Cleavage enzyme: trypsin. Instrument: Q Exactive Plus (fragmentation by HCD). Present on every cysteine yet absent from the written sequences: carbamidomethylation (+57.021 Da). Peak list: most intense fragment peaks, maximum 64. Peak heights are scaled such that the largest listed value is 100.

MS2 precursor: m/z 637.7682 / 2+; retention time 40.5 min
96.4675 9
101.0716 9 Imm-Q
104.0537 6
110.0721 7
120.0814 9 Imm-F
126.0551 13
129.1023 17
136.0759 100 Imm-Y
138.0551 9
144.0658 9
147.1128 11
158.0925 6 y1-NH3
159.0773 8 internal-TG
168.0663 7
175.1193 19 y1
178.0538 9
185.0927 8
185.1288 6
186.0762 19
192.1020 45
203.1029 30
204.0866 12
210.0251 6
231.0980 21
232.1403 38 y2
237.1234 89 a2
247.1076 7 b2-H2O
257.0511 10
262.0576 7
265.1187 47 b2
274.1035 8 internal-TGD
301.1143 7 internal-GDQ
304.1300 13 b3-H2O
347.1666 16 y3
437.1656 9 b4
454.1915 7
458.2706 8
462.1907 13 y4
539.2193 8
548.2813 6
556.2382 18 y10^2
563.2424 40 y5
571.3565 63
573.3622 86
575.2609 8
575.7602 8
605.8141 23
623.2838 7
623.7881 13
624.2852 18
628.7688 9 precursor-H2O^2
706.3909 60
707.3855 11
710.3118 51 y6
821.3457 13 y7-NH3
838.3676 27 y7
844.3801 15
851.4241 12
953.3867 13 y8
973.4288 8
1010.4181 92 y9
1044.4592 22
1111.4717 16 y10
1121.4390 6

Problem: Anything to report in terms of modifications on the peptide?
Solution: The answer is no.

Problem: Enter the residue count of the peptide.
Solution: 11 residues.

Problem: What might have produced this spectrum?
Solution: YTGDQFTDDGR (0.99)

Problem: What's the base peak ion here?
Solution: m/z: 136.0759 | Ion: Imm-Y | Description: the immonium ion of tyrosine